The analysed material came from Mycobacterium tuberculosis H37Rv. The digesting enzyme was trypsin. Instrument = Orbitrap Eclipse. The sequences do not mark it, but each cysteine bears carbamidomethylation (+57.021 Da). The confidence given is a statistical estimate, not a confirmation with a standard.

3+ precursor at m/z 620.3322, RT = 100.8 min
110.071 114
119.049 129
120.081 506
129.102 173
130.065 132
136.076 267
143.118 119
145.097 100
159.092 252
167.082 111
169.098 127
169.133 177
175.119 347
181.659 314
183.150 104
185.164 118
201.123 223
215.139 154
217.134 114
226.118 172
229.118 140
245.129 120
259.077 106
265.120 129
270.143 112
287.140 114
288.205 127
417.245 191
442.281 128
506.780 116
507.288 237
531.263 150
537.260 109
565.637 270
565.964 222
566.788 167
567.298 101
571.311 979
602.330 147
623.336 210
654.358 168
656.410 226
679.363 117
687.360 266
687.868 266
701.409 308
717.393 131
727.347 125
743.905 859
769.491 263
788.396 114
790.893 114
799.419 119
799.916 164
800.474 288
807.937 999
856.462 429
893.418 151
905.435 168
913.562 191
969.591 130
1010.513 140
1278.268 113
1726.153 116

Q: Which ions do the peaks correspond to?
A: 807.94: y_13++, 571.31: y_14+++, 743.91: y_12++, 120.08: imm. F, 856.46: y_14++, 175.12: y_1, 687.87: y_11++ isotope, 687.36: y_11++, 623.34: y_10++, 417.25: y_3, 905.44: y_7, 566.79: y_9++, 799.92: y_13-NH3++ isotope, 245.13: b_2, 799.42: y_13-NH3++, 287.14: y_2-NH3, 217.13: a_2

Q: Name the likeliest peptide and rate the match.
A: FPQLQLARPFEDLER (confident)